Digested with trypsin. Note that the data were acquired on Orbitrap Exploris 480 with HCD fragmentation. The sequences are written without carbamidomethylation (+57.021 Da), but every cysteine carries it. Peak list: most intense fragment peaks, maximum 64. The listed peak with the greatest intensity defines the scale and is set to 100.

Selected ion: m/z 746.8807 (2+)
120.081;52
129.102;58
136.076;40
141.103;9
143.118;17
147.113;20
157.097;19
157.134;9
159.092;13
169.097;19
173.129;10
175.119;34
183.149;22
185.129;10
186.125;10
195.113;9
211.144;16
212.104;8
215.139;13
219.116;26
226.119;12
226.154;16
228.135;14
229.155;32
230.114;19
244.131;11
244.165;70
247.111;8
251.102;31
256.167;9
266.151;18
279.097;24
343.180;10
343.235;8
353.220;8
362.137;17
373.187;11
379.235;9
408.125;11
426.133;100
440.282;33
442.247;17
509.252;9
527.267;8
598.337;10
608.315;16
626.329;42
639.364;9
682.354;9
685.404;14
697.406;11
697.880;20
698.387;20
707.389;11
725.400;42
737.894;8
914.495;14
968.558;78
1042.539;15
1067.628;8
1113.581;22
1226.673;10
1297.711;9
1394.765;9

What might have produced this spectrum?
DYM(ox)VPSVWGVVPK (firm)

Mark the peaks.
b3 (426.133), y9 (968.558), y2 (244.165), y1-H2O (129.102), internal PSVWGV (626.329), imm(Y) (136.076), a2 (251.102), b2 (279.097), y1 (147.113), internal VWGV (442.247), b3-CH4SO (362.137), y2-H2O (226.154), y6 (685.404), imm(W) (159.092), internal SVW (373.187), b3-H2O (408.125), internal GVV (256.167), y3 (343.235), y10 (1067.628), internal GVVP (353.220)

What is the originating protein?
Guanine nucleotide-binding protein subunit gamma (STE18, A0ABP0BM63, Sporothrix eucalyptigena), residues 64 to 76.

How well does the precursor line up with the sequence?
With a calculated m/z of 746.8789, the error comes to +2.4 ppm.